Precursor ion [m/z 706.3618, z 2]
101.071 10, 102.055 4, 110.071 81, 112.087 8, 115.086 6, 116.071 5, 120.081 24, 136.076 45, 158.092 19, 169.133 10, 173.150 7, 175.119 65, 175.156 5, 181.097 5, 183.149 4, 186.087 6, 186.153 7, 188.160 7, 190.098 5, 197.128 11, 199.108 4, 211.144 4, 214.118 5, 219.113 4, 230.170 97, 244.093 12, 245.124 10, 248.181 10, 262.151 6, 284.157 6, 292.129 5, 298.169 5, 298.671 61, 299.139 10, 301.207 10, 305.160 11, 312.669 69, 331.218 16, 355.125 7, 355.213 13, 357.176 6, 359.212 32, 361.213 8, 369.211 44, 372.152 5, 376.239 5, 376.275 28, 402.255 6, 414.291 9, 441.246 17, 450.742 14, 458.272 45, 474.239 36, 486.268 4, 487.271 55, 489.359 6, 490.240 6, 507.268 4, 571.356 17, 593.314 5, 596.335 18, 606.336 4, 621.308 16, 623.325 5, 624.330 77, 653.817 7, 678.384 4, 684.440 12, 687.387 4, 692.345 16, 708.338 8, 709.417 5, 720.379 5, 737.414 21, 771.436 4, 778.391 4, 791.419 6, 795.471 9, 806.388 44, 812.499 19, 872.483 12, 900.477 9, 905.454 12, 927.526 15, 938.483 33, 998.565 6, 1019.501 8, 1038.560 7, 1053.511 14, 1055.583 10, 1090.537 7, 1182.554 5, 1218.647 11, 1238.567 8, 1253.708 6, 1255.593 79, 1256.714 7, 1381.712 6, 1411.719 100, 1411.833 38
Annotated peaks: 1411.719 precursor, 230.170 tag ion, 175.119 y1, 806.388 b5, 474.239 b2, 938.483 y8, 359.212 b1, 120.081 immonium F, 158.092 y1-17, 692.345 b4, 621.308 b3, 331.218 a1, 1053.511 y9, 905.454 b6, 305.160 y2-17, 1019.501 b7, 112.087 immonium R-17, 1090.537 b8, 791.419 y7, 490.240 y4-17, 593.314 a3, 720.379 y6, 102.055 immonium E, 507.268 y4, 606.336 y5, 778.391 a5
Ranked matches:
* (tmt)-EDFANVNAFR: very high, 99%
Formula: C60[13C]4H95N16[15N]O19
Monoisotopic mass: 1410.7095 Da
Mass error: -0.3 ppm
Explained intensity: 34%
Cleavages seen: 9 of 9
Peptide ends: one end was not made by the enzyme

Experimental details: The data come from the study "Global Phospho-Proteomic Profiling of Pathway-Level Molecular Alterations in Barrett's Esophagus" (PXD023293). The sample was sourced from Homo sapiens. Conditions of this sample: material: esophageal biopsy; multiplexed: Barrett's esophagus, paired adjacent normal and non-Barrett's control biopsies. Proteolysis was carried out with trypsin. Acquisition was done on Q Exactive HF-X. Multiply charged fragments may be listed at their singly charged m/z, since the data were charge-deconvoluted.